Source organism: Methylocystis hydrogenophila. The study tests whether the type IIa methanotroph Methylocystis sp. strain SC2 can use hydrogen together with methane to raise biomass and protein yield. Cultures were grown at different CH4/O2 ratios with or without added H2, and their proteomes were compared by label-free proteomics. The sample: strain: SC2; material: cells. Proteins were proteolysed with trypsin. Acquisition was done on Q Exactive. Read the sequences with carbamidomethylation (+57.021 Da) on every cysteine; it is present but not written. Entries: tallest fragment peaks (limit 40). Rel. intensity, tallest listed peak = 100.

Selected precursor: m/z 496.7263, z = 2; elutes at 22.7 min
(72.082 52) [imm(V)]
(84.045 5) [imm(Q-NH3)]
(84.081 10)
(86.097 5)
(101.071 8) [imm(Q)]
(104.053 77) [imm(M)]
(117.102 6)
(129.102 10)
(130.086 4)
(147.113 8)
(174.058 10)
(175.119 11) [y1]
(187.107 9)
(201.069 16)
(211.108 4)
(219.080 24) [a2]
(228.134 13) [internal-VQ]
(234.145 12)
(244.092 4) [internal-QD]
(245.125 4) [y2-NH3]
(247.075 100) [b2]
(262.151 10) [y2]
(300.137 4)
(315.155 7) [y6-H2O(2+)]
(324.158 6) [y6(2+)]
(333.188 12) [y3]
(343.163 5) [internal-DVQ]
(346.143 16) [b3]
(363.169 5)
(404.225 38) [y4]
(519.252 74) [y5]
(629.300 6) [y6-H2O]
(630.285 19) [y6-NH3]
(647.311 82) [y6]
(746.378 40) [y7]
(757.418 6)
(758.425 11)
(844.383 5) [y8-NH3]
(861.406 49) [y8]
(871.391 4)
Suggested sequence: MDVQDAASR (secure)
Calculated monoisotopic mass: 991.4393 Da; Stretches of unproven order: none